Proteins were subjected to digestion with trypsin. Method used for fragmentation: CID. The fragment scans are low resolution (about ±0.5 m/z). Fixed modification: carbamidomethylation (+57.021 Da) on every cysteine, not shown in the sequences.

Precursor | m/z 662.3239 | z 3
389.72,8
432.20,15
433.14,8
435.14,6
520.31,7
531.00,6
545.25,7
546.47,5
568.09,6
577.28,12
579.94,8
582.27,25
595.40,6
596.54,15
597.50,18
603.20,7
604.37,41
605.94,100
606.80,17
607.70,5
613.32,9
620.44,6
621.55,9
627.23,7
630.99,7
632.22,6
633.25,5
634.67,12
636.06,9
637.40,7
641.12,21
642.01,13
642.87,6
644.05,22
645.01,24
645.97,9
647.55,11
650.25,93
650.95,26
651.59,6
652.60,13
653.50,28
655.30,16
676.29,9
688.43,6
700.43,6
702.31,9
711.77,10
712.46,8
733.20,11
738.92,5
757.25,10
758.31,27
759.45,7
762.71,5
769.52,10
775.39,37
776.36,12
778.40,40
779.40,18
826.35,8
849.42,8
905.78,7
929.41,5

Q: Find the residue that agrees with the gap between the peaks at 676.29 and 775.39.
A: Gap: 99.10 | Match: valine (V) | Residue mass: 99.07

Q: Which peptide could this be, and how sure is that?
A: EGNFDLVGNNM(ox)PVFFIR [almost certain, 99%]

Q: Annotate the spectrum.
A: 435.14: y3, 582.27: y4, 778.40: y6, 389.72: y6++, 520.31: y8++, 577.28: y9++, 605.94: y10++, 655.30: y11++, 711.77: y12++, 769.52: y13++, 676.29: b6, 775.39: b7, 604.37: b11++, 702.31: b13++, 849.42: b15++, 545.25: b5-H2O, 757.25: b7-H2O, 758.31: b7-NH3, 759.45: b7-NH3 iso1, 776.36: b7 iso1, 779.40: y6 iso1

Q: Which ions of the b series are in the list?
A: b6, b7, b11, b13 and b15.

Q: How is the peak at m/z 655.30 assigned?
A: Ion y11++ is the peak at m/z 655.30: the last 11 residues (VGNNMPVFFIR), charge 2+.

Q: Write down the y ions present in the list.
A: y3, y4, y6, y8, y9, y10, y11, y12 and y13.